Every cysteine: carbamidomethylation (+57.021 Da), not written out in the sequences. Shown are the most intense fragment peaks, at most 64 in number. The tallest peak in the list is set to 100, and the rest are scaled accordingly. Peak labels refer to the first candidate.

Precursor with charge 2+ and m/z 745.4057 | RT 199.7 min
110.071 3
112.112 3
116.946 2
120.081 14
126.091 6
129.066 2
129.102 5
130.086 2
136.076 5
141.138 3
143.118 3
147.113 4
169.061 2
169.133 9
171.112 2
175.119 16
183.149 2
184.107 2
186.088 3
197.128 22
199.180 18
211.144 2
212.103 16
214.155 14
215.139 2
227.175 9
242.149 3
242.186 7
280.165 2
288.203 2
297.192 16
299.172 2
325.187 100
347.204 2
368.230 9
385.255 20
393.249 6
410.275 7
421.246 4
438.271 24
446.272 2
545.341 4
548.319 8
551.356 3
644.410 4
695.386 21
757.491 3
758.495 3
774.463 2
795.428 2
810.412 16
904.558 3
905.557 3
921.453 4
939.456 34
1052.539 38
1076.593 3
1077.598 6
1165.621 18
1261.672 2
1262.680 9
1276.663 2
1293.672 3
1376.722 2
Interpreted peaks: y1 = 175.119 | y2 = 288.203 | y3 = 385.255 | y4 = 548.319 | y5 = 695.386 | y6 = 810.412 | y7 = 939.456 | y8 = 1052.539 | y9 = 1165.621 | y10 = 1293.672 | b2 = 197.128 | b3 = 325.187 | b4 = 438.271 | b5 = 551.356 | b7 = 795.428 | y3-NH3 = 368.230 | y7-H2O = 921.453 | y10-NH3 = 1276.663 | b4-NH3 = 421.246 | a1 = 112.112 | a2 = 169.133 | a3 = 297.192 | a4 = 410.275 | int. PI-CO = 183.149 | int. GQ = 186.088 | int. LL-CO = 199.180 | int. PI = 211.144 | int. QL-CO = 214.155 | int. LL = 227.175 | int. QL = 242.149 | int. GQL = 299.172 | F immonium = 120.081 | Y immonium = 136.076
Suggested sequence: [+26.0157]-IGQLLEDFYPIR
Posterior probability: 0.75

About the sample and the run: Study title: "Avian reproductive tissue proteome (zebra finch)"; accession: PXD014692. Species sampled: Taeniopygia guttata. Experimental condition: run type: fraction series; extract: RIPA buffer protein extract, SDS-PAGE in-gel tryptic digest. Protease used: trypsin. For these measurements the instrument was Q Exactive and fragmentation was done by HCD.